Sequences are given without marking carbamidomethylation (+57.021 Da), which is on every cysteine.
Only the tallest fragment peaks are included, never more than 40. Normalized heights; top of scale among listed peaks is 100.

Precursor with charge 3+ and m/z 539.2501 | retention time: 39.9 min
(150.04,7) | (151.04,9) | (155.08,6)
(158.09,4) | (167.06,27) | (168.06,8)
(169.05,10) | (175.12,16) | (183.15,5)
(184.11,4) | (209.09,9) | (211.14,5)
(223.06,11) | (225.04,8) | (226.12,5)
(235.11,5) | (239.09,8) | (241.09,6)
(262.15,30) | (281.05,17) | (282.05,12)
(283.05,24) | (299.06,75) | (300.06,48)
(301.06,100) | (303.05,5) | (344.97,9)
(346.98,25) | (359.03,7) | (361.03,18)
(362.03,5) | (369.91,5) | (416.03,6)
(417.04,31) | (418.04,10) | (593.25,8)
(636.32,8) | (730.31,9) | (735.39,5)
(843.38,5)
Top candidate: ASFPGPSELHSEDSR
Estimated confidence: 90%
PTMs: none
Molecular formula: C68H102N20O26
Monoisotopic mass: 1614.7274 Da
Mass error: +0.7 ppm
Intensity explained: 12%
Species: Homo sapiens
Observed mass: 1614.728 Da
Order taken from the database: A1-E8, S11-D13
Matched peaks: 175.12 (y1); 262.15 (y2); 593.25 (y5); 730.31 (y6); 843.38 (y7); 158.09 (y1-NH3)

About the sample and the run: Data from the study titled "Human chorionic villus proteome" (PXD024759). Taxonomy: Homo sapiens. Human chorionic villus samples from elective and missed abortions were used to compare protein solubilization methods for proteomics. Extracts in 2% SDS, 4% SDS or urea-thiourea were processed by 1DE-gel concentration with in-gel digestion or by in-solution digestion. Experimental condition: material: chorionic villus. Enzyme: trypsin. Instrument used: Q Exactive.